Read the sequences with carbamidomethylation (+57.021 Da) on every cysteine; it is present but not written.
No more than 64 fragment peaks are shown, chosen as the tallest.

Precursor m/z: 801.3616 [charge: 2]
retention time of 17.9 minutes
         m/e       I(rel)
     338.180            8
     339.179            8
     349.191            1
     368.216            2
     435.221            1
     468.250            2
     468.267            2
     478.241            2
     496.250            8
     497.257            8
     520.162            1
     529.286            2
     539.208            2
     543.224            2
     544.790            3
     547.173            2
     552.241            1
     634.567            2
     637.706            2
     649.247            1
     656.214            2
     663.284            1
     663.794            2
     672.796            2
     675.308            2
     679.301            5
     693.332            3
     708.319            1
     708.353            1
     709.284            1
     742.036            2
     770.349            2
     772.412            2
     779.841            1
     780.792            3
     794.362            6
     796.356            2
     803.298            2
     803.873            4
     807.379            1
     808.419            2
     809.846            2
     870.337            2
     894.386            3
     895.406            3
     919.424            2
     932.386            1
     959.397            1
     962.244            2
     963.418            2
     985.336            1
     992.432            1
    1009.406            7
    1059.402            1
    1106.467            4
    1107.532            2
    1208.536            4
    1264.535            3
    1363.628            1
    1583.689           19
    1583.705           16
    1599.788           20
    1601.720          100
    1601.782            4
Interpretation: VGTHTPN[Deamidated]GGTPEDYR
Probability: 75%
Explained peaks: 496.250 = b5+; 338.180 = y2+; 1009.406 = y9+; 679.301 = y5+; 1106.467 = y10+; 1264.535 = b13+; 894.386 = y8+; 672.796 = y12++; 663.794 = y12-H2O++; 468.250 = a5+; 478.241 = b5-H2O+; 708.319 = b7+

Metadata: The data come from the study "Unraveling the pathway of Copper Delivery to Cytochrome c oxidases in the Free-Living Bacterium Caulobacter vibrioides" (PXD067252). The sample derives from Caulobacter vibrioides NA1000. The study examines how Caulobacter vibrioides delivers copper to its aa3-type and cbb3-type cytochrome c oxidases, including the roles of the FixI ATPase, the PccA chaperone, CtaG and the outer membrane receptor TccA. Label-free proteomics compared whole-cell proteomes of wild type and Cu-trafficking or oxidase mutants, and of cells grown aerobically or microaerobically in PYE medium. Conditions of this sample: strain: NA1000; material: whole cells. Protein cleavage by trypsin. Instrument = timsTOF Pro.